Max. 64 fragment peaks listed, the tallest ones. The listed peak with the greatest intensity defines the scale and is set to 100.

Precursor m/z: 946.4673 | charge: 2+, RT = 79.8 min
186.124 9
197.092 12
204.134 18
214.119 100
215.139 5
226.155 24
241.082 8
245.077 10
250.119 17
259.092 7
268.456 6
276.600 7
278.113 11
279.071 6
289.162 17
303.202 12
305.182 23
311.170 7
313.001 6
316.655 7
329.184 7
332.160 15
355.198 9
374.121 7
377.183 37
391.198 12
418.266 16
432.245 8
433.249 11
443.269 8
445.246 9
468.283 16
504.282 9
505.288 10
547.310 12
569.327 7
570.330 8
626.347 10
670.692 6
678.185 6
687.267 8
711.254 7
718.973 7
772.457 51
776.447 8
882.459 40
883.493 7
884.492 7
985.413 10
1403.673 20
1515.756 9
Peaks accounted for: 186.12 (a2); 197.09 (b2-NH3); 204.13 (y2); 214.12 (b2); 215.14 (internal-IT); 226.16 (internal-PK); 241.08 (internal-EE-H2O); 245.08 (internal-DE); 250.12 (internal-NY-CO); 259.09 (internal-EE); 278.11 (internal-NY); 305.18 (y3); 355.20 (internal-PKE); 374.12 (internal-DEE); 377.18 (b3); 391.20 (internal-NYL); 418.27 (y4); 468.28 (internal-PKEI); 547.31 (y5); 569.33 (internal-PKEIT); 626.35 (internal-PKEITG); 772.46 (y7); 883.49 (y8-NH3); 884.49 (y8-NH3 13C); 1515.76 (y13)
Match: VNYLDEEEQPKEITGK, 90%
Formula: C82H130N20O31
Theoretical neutral mass: 1890.9211 Da
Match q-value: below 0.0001
Source protein: Ribosome maturation factor RimP (rimP, Q8KFT3)
Location: 108-123

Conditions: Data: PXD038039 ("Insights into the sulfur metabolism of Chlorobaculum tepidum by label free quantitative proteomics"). The sample analysed here came from Chlorobaculum tepidum TLS. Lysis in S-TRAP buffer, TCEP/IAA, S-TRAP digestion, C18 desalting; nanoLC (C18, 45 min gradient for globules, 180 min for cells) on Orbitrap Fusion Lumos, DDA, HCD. Conditions of this sample: material: whole cell lysate; time: 40 hours post incubation. The sample was digested using trypsin. Method used for fragmentation: HCD.